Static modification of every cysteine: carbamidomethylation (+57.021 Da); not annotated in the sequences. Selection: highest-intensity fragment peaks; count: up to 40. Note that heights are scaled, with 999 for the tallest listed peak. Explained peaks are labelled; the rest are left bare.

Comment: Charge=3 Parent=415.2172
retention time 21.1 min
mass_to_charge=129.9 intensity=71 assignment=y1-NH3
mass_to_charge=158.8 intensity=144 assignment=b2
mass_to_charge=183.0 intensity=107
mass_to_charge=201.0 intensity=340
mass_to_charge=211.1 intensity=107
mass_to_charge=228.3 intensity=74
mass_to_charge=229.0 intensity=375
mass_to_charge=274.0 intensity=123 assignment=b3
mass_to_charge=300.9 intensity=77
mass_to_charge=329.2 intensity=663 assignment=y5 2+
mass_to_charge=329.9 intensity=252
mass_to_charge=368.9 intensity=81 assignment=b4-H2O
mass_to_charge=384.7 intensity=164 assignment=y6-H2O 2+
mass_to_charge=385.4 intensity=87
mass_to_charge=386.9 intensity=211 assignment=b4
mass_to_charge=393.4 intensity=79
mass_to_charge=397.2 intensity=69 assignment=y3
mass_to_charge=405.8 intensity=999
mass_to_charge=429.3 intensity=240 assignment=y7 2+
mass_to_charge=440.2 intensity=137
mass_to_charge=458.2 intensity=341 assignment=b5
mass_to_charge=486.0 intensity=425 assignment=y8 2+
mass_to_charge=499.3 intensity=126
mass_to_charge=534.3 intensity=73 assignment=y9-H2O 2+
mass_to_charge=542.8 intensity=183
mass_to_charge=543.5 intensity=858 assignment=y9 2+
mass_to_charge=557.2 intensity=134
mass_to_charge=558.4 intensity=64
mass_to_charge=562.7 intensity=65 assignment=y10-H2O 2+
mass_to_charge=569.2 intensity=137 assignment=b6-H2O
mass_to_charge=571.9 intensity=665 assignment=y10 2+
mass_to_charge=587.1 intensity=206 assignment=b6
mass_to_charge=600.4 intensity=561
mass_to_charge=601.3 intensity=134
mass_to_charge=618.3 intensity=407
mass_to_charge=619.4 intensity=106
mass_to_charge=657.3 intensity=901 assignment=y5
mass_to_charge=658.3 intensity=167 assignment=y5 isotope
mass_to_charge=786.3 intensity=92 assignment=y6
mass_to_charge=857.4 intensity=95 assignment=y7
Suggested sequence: TGDLAEPYHLK 99%
Calculated monoisotopic mass: 1242.6245 Da
Intensity explained: 57%
Backbone bonds with an ion: 7 of 10
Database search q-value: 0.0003
Measured neutral mass: 1242.630 Da

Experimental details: Species sampled: Akkermansia muciniphila ATCC BAA-835. Recorded for this sample: strain: Muc T (ATCC BAA-835); material: cells; genotype: wild type; medium: basal medium with 0.5% purified mucin; time: 15 h. Proteins were cut into peptides with trypsin. MS instrument: LTQ Orbitrap | fragmentation: CID. MS2 resolution: low (0.5 m/z tolerance).